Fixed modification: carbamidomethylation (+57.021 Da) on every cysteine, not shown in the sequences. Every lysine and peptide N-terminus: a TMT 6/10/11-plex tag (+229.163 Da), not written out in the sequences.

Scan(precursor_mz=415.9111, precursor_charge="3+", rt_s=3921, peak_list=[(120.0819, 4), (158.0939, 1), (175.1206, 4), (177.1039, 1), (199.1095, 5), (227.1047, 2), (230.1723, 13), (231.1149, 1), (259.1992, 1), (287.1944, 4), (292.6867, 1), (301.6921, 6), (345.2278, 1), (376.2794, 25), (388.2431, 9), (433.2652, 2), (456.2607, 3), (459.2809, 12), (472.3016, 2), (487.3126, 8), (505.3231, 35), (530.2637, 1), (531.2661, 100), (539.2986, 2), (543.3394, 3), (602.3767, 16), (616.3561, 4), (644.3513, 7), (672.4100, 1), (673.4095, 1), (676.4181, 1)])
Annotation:
376.2794 y1+
505.3231 y2+
602.3767 y3+
301.6921 y3++
287.1944 b1+
531.2661 b3+
644.3513 b4+
487.3126 y2-H2O+
292.6867 y3-H2O++
259.1992 a1+
388.2431 a2+
616.3561 a4+
199.1095 PE-CO internal
227.1047 PE internal
230.1723 whole tag
Top candidate: GEDLPEK (95%)
Molecular formula: C49[13C]8H94N10[15N]2O18
Precursor mass error: +7.7 ppm
Matched intensity: 85%
Protein match: 4Fe-4S ferredoxin, iron-sulfur binding (Dhaf_0257, B8G0Q6)
Location: 530-536
Organism: Desulfitobacterium hafniense
Neutral mass: 1244.711 Da
Order not fixed by the main ion series: E2-D3

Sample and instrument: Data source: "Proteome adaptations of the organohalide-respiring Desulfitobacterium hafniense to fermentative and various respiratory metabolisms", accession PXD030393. The sample comes from Desulfitobacterium hafniense DCB-2. Recorded for this sample: strain: DCB-2; material: cells; extract: OFF-Gel peptide fraction; fraction: 01. Proteolytic enzyme: trypsin. The spectra come from Orbitrap Fusion Lumos, and fragmentation was by HCD.